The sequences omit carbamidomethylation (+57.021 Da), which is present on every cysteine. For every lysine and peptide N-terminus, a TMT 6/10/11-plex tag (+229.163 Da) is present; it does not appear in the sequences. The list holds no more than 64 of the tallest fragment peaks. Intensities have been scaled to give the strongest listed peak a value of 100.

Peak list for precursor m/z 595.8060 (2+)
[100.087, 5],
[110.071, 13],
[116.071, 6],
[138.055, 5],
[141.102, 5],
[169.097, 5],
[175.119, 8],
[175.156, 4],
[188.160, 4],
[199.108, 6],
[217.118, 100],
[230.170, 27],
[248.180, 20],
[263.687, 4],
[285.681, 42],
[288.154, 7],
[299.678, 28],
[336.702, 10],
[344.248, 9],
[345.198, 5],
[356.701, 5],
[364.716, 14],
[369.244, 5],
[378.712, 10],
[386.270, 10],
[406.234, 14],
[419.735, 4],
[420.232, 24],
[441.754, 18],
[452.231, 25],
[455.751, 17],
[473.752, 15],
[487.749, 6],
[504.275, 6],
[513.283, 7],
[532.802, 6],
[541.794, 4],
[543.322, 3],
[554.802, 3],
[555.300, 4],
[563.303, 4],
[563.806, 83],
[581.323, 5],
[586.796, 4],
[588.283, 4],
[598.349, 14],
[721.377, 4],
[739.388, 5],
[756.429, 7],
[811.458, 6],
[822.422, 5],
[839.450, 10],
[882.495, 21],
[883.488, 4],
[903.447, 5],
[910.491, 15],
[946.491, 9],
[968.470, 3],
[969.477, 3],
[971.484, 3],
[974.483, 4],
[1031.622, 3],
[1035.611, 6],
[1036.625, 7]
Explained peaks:
199.108 → y2-18
217.118 → y2
230.170 → tag ion
288.154 → y3
378.712 → b5(2+)
386.270 → b1
452.231 → b6(2+)
487.749 → b7(2+)
563.806 → prec-64(2+)
581.323 → b3-17
586.796 → prec-18(2+)
598.349 → b3
739.388 → b5-17
839.450 → b6-64
903.447 → b6
910.491 → b7-64
946.491 → a7
974.483 → b7
Candidate: RPDGTM(+15.99)APT
Reliability: 99%
Could also be: -
PTMs: oxidation on M6
Elemental formula: C46[13C]4H84N13[15N]O17S
Mass error: +0.9 ppm
Share of listed intensity explained: 46%
Organism: Equus caballus
Peptide ends: one end was not made by the enzyme
Order taken from the database: P2-D3, G4-T5, P8-T9

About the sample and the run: The specimen is from Equus caballus. Recorded for this sample: material: saliva; mixed conditions: acute abdominal disease and healthy horses with pooled internal standard. Protease used: trypsin. MS instrument: Q Exactive Plus.